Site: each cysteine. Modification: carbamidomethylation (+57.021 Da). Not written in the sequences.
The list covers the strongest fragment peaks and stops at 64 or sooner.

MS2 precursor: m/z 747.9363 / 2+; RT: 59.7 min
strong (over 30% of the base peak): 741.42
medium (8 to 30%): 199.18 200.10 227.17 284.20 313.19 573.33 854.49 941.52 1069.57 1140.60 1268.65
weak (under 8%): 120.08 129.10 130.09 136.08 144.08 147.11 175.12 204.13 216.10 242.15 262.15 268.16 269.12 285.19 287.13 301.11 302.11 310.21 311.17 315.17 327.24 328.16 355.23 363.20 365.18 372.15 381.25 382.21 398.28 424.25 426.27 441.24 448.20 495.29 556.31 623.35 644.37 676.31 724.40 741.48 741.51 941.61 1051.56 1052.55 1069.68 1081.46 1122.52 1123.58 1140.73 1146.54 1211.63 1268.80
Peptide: LLGAAQSLPAPLTSR
Confidence: very strong, 98%
PTMs: none | Molecular formula: C66H115N19O20 | Calculated mass: 1493.8566 Da | Precursor mass error: +1.0 ppm | Protein: Homeobox protein ARX (ARX, Q96QS3) | Protein positions: 43-57 | Measured neutral mass: 1493.858 Da | Order not shown by the fragments: Q6-L8, P11-L12
Ions assigned: {"741.42": "y7", "199.18": "a2", "284.20": "b3", "573.33": "y5", "200.10": "AQ internal", "227.17": "b2", "313.19": "LGAA internal", "355.23": "b4", "242.15": "LGA internal", "175.12": "y1", "398.28": "a5", "327.24": "a4", "556.31": "y5-NH3", "724.40": "y7-NH3", "363.20": "y3", "328.16": "GAAQ internal", "644.37": "y6", "426.27": "b5", "269.12": "AQS-H2O internal", "287.13": "AQS internal", "262.15": "y2", "623.35": "b7-H2O", "216.10": "QS internal"}

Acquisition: The sample was prepared from Homo sapiens. Sample conditions: clinical group: histologically normal; time: adult; material: ovary; extract: basic reversed-phase peptide fractionation; method: basic reversed-phase fractionation, LTQ Orbitrap Elite; fraction: 05. Digestion: trypsin. Fragmentation: HCD.